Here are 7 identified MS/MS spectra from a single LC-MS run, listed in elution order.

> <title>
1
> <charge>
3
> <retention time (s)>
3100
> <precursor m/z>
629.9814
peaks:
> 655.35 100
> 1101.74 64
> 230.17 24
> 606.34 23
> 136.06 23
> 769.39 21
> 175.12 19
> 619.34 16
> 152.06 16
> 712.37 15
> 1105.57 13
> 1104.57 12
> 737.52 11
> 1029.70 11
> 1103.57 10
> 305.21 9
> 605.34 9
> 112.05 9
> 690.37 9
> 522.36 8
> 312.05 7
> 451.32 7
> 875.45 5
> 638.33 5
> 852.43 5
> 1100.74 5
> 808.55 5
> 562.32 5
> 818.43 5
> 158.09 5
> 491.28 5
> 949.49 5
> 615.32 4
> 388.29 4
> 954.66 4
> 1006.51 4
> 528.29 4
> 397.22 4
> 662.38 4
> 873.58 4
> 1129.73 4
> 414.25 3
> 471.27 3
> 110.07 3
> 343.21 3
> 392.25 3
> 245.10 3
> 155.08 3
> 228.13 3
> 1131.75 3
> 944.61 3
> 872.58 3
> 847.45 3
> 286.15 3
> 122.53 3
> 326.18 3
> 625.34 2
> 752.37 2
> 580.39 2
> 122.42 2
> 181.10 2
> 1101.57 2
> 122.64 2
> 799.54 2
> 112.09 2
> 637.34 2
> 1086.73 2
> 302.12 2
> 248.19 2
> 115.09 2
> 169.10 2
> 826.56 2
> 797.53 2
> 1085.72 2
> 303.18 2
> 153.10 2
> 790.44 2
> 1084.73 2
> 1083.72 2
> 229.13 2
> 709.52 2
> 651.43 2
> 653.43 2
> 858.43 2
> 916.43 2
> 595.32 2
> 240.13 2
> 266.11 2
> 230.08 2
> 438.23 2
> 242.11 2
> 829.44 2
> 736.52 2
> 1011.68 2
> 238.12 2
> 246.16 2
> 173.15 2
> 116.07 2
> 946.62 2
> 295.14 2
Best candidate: [TMTpro]-GEAGAQGPM[Oxidation]GPSGPAGAR
Reliability: confident
Taxon: Homo sapiens
Interpreted peaks: 175.12 y1, 246.16 y2, 303.18 y3, 471.27 y5, 528.29 y6, 615.32 y7, 712.37 y8, 769.39 y9, 916.43 y10, 491.28 b2, 562.32 b3, 619.34 b4, 690.37 b5, 818.43 b6, 875.45 b7, 158.09 y1-NH3, 229.13 y2-NH3, 286.15 y3-NH3, 752.37 y9-NH3, 852.43 y10-CH4SO, 949.49 y11-CH4SO, 1006.51 y12-CH4SO, 858.43 b7-NH3, 662.38 a5, 790.44 a6, 242.11 internal GPS, 302.12 internal GPM[Oxidation], 112.09 imm. R-NH3, 305.21 tag ion
Likely also present: [TMTpro]-SVDPGSPAAR, 2+, precursor 630.85. Ions: 414.25 y4, 606.34 b3, 655.35 y7, 847.45 b6

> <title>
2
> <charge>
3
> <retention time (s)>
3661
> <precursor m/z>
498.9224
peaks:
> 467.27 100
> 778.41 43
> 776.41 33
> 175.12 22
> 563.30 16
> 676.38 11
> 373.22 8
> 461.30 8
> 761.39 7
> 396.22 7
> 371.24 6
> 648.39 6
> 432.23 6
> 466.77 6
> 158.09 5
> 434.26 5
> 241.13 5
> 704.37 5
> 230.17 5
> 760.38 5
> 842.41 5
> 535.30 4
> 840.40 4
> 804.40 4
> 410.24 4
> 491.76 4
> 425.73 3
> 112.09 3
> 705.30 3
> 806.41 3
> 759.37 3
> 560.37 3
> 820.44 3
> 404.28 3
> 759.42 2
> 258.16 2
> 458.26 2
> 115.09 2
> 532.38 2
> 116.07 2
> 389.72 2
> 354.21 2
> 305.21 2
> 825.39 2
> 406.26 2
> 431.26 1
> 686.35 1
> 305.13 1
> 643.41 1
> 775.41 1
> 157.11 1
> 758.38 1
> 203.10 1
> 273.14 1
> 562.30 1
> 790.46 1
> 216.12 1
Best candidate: [TMTpro]-VGVTEGC[Carbamidomethyl]DPTR
Reliability: fairly confident
Taxon: Homo sapiens
Interpreted peaks: 175.12 y1, 373.22 y3, 705.30 y6, 404.28 b1, 461.30 b2, 560.37 b3, 790.46 b5, 157.11 y1-H2O, 158.09 y1-NH3, 258.16 y2-H2O, 643.41 b4-H2O, 532.38 a3, 112.09 imm. R-NH3, 305.21 tag ion

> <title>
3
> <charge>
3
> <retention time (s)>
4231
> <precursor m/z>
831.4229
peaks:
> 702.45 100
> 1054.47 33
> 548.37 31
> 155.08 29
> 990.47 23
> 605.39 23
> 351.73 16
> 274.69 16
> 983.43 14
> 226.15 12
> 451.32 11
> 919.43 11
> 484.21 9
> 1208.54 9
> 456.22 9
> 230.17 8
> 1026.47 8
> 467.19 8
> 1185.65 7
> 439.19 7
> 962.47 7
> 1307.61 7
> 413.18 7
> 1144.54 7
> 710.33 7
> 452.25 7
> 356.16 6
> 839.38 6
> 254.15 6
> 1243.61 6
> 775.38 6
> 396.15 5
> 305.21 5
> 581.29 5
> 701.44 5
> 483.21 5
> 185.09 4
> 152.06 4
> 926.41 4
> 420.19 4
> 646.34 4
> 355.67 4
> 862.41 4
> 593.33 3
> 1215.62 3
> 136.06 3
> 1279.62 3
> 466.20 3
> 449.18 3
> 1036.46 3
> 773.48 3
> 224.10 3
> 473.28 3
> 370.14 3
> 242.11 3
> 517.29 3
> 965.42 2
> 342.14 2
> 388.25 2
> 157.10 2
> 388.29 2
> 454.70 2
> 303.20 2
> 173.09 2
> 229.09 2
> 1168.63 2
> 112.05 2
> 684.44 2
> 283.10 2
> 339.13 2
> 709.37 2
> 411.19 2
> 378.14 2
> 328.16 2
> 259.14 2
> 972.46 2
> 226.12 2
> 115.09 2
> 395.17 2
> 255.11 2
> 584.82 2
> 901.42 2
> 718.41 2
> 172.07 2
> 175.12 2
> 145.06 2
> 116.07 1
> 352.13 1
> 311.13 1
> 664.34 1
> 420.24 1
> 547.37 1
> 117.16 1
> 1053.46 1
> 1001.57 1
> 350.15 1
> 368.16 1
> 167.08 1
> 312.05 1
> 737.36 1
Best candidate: [TMTpro]-M[Oxidation]EEESGAPGVPSGNGAPGPK[TMTpro]
Reliability: confident
Taxon: Homo sapiens
Interpreted peaks: 451.32 y1, 548.37 y2, 274.69 y2++, 605.39 y3, 303.20 y3++, 702.45 y4, 351.73 y4++, 773.48 y5, 1001.57 y8, 1185.65 y10, 593.33 y10++, 452.25 b1, 581.29 b2, 710.33 b3, 839.38 b4, 926.41 b5, 983.43 b6, 1054.47 b7, 1208.54 b9, 1307.61 b10, 684.44 y4-H2O, 1168.63 y10-NH3, 584.82 y10-NH3++, 517.29 b2-CH4SO, 646.34 b3-CH4SO, 775.38 b4-CH4SO, 862.41 b5-CH4SO, 919.43 b6-CH4SO, 965.42 b6-H2O, 990.47 b7-CH4SO, 1036.46 b7-H2O, 1144.54 b9-CH4SO, 1243.61 b10-CH4SO, 1026.47 a7, 1279.62 a10, 145.06 internal SG, 155.08 internal PG, 157.10 internal GV, 167.08 internal PS-H2O, 172.07 internal GN, 185.09 internal PS, 224.10 internal PSG-H2O, 226.12 internal GAP, 229.09 internal GNG, 242.11 internal PSG, 254.15 internal PGV, 356.16 internal PSGN, 413.18 internal PSGNG, 484.21 internal PSGNGA, 305.21 tag ion

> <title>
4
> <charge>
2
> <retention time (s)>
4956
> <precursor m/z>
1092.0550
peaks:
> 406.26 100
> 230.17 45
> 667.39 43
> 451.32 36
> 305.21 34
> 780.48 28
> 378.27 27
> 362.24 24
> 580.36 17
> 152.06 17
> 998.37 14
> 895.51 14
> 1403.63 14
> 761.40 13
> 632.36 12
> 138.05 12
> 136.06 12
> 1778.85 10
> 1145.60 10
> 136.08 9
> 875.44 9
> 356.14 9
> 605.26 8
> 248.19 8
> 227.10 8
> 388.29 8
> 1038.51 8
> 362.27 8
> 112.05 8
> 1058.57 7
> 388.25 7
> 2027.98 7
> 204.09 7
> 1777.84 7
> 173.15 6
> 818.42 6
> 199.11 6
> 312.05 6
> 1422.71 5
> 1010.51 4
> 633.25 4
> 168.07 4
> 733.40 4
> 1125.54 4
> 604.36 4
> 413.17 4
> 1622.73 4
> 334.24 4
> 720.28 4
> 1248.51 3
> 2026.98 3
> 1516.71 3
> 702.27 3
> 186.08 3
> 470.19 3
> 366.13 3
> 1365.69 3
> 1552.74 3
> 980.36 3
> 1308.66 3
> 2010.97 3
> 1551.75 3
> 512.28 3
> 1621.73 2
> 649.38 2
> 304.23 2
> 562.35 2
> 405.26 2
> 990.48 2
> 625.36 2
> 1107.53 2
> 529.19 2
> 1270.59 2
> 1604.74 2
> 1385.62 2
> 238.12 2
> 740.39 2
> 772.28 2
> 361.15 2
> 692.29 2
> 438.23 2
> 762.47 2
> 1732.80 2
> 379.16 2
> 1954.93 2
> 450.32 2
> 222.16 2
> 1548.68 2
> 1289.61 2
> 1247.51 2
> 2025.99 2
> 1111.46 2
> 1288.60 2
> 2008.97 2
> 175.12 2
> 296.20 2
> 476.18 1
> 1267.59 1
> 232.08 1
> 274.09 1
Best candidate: [TMTpro]-TPEEGGYSYDISEK[TMTpro]
Reliability: confident
Taxon: Homo sapiens
Interpreted peaks: 451.32 y1, 580.36 y2, 667.39 y3, 780.48 y4, 895.51 y5, 1058.57 y6, 1145.60 y7, 1308.66 y8, 1365.69 y9, 1422.71 y10, 1551.75 y11, 1777.84 y13, 406.26 b1, 632.36 b3, 761.40 b4, 818.42 b5, 875.44 b6, 1038.51 b7, 1125.54 b8, 1288.60 b9, 1403.63 b10, 1516.71 b11, 1732.80 b13, 562.35 y2-H2O, 649.38 y3-H2O, 762.47 y4-H2O, 1107.53 b8-H2O, 1270.59 b9-H2O, 1385.62 b10-H2O, 378.27 a1, 604.36 a3, 733.40 a4, 1010.51 a7, 199.11 internal PE-CO, 227.10 internal PE, 356.14 internal PEE, 366.13 internal SYD, 413.17 internal PEEG, 470.19 internal PEEGG, 529.19 internal YSYD, 633.25 internal PEEGGY, 136.08 imm. Y, 305.21 tag ion, 1289.61 b9 isotope, 1778.85 y13 isotope

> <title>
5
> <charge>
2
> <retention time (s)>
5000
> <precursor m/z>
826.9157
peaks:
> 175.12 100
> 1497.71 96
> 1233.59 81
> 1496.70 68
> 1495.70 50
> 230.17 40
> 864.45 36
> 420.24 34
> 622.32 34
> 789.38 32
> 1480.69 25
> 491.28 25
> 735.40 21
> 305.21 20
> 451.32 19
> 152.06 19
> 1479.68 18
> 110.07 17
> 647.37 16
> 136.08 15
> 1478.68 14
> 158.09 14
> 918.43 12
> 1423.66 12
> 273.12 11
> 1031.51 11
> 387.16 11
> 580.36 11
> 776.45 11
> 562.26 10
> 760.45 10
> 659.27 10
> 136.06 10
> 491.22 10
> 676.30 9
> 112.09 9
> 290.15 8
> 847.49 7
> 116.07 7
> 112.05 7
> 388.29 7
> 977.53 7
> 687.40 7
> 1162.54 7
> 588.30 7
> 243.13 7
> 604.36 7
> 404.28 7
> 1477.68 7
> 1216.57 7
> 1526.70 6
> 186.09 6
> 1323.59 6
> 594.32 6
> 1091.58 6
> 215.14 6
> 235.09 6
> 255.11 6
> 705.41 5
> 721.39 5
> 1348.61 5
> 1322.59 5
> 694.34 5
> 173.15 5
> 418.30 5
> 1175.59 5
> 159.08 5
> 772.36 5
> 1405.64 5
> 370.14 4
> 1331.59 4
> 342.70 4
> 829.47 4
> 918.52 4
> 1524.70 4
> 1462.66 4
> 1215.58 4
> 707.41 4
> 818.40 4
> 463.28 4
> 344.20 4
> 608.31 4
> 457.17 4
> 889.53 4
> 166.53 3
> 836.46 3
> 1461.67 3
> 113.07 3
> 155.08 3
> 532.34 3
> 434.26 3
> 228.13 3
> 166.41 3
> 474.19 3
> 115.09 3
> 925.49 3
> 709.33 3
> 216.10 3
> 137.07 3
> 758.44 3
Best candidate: [TMTpro]-DAMLELNASNDR
Reliability: confident
Taxon: Homo sapiens
Interpreted peaks: 175.12 y1, 290.15 y2, 491.22 y4, 562.26 y5, 676.30 y6, 789.38 y7, 918.43 y8, 1031.51 y9, 1233.59 y11, 420.24 b1, 491.28 b2, 622.32 b3, 735.40 b4, 864.45 b5, 977.53 b6, 1091.58 b7, 158.09 y1-NH3, 273.12 y2-NH3, 387.16 y3-NH3, 474.19 y4-NH3, 659.27 y6-NH3, 772.36 y7-NH3, 1215.58 y11-H2O, 1216.57 y11-NH3, 463.28 a2, 594.32 a3, 707.41 a4, 836.46 a5, 818.40 p-NH3++, 159.08 internal AS, 186.09 internal NA, 215.14 internal LE-CO, 228.13 internal LN, 243.13 internal LE, 112.09 imm. R-NH3, 305.21 tag ion

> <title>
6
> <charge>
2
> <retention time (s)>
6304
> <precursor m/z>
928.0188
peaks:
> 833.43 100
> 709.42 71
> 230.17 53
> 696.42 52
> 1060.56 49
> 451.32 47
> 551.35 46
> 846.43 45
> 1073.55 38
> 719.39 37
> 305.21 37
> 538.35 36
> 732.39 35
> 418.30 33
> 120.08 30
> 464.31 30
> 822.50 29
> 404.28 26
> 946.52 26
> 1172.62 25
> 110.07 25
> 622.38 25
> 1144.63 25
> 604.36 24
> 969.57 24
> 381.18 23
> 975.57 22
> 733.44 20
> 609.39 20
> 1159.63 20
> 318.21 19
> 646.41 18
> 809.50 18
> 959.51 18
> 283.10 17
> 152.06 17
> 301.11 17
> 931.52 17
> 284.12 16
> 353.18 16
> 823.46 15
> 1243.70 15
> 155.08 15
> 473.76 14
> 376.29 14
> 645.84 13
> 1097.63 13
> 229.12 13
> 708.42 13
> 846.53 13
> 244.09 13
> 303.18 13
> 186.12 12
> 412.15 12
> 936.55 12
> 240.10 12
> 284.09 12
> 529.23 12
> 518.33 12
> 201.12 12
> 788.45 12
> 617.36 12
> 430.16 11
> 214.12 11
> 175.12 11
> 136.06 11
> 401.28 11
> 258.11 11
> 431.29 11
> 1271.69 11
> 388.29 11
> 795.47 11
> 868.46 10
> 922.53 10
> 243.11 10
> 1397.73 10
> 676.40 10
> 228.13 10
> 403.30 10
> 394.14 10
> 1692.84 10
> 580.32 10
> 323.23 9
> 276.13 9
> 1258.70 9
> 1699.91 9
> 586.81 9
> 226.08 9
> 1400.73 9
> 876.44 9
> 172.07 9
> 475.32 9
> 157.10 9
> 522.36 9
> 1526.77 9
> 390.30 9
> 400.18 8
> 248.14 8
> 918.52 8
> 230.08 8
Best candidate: [TMTpro]-VNTGFLMSSYK[TMTpro]
Reliability: fairly confident
Taxon: Homo sapiens
Interpreted peaks: 451.32 y1, 788.45 y4, 404.28 b1, 518.33 b2, 676.40 b4, 823.46 b5, 936.55 b6, 376.29 a1, 795.47 a5, 120.08 imm. F, 305.21 tag ion

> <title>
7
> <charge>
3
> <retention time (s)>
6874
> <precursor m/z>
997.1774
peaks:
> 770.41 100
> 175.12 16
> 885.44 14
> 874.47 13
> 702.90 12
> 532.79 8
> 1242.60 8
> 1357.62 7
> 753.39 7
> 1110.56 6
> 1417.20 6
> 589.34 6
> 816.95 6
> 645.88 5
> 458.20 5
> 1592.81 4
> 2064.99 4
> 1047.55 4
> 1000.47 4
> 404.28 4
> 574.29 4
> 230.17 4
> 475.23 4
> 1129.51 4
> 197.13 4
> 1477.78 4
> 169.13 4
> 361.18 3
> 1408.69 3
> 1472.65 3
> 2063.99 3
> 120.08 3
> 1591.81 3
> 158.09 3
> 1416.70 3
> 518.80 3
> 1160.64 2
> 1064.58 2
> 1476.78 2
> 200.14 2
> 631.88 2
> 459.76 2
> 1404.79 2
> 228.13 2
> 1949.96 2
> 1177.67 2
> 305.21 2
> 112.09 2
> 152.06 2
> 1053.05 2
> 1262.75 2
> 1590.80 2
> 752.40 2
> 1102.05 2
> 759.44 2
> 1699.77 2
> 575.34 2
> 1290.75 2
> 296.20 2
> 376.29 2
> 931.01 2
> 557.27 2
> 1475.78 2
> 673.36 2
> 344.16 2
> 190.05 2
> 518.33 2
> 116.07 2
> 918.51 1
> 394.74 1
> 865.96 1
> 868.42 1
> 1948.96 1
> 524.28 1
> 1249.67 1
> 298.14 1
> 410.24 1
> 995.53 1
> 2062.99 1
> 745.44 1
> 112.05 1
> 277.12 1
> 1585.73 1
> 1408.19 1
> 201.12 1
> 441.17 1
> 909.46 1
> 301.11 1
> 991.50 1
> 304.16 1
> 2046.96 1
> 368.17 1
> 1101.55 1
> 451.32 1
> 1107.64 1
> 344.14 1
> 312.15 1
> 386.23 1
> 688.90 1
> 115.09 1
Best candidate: [TMTpro]-VNNRFELINIDDLEDDPVVNGER
Reliability: confident
Taxon: Homo sapiens
Interpreted peaks: 175.12 y1, 304.16 y2, 361.18 y3, 475.23 y4, 574.29 y5, 673.36 y6, 770.41 y7, 885.44 y8, 1000.47 y9, 1129.51 y10, 1242.60 y11, 1357.62 y12, 1472.65 y13, 1585.73 y14, 1699.77 y15, 404.28 b1, 518.33 b2, 394.74 b4++, 1064.58 b6, 532.79 b6++, 1177.67 b7, 589.34 b7++, 1290.75 b8, 645.88 b8++, 1404.79 b9, 702.90 b9++, 759.44 b10++, 816.95 b11++, 874.47 b12++, 931.01 b13++, 995.53 b14++, 1053.05 b15++, 1110.56 b16++, 158.09 y1-NH3, 344.16 y3-NH3, 458.20 y4-NH3, 557.27 y5-NH3, 752.40 y7-H2O, 753.39 y7-NH3, 868.42 y8-NH3, 386.23 b4-NH3++, 918.51 b5-NH3, 459.76 b5-NH3++, 1047.55 b6-NH3, 524.28 b6-NH3++, 1160.64 b7-NH3, 865.96 b12-NH3++, 1102.05 b16-NH3++, 376.29 a1, 1262.75 a8, 991.50 p-NH3+++, 169.13 internal PV-CO, 197.13 internal PV, 200.14 internal IN-CO, 228.13 internal IN, 277.12 internal FE, 296.20 internal PVV, 301.11 internal NGE, 312.15 internal DPV, 344.14 internal IDD, 410.24 internal PVVN, 112.09 imm. R-NH3, 120.08 imm. F, 305.21 tag ion

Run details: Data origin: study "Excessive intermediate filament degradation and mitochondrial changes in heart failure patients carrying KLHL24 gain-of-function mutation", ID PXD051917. Material from Homo sapiens was analysed. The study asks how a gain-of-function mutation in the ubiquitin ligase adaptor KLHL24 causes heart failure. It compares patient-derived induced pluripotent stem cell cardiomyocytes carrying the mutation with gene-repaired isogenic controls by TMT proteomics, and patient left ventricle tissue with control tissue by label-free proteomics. The peptides result from digestion with trypsin. Which instrument and fragmentation? Orbitrap Exploris 480 and HCD.